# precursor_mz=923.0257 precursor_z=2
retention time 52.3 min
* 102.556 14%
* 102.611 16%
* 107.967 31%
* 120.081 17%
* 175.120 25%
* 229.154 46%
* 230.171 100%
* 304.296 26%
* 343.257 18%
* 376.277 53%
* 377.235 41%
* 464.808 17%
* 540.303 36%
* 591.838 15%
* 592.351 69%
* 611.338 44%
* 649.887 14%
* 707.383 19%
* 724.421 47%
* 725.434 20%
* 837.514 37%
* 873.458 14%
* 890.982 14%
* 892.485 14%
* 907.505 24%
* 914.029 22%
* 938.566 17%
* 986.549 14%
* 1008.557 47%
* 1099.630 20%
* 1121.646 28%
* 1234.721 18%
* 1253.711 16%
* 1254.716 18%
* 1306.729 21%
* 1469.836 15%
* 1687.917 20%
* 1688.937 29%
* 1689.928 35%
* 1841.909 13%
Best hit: [TMT6plex]-FYALLTSIDSEK[TMT6plex]
How sure: 0.99
Alternatives: none close
Modifications: a TMT 6/10/11-plex tag on the N-terminus and a TMT 6/10/11-plex tag on K12; Theoretical neutral mass: 1844.0337 Da; Precursor error: +1.7 ppm; Matched intensity: 59%; Protein's organism: Rattus norvegicus; Specificity: one end was not made by the enzyme; Stretches of unproven order: S7-I8, S10-E11
Peak annotations:
| m/z | ion |
|---|---|
| 376.277 | y1 |
| 592.351 | y3 |
| 707.383 | y4 |
| 907.505 | y6 |
| 1008.557 | y7 |
| 1121.646 | y8 |
| 1234.721 | y9 |
| 377.235 | b1 |
| 540.303 | b2 |
| 611.338 | b3 |
| 724.421 | b4 |
| 837.514 | b5 |
| 938.566 | b6 |
| 1253.711 | b9 |
| 914.029 | precursor-H2O²⁺ |
| 120.081 | imm F |
| 230.171 | cleaved tag |
| 1254.716 | b9 13C |

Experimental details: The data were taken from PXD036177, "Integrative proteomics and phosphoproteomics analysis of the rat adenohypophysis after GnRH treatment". The sample was prepared from Rattus norvegicus. The proteins underwent trypsin digestion. Data were collected with HCD fragmentation on Q Exactive HF.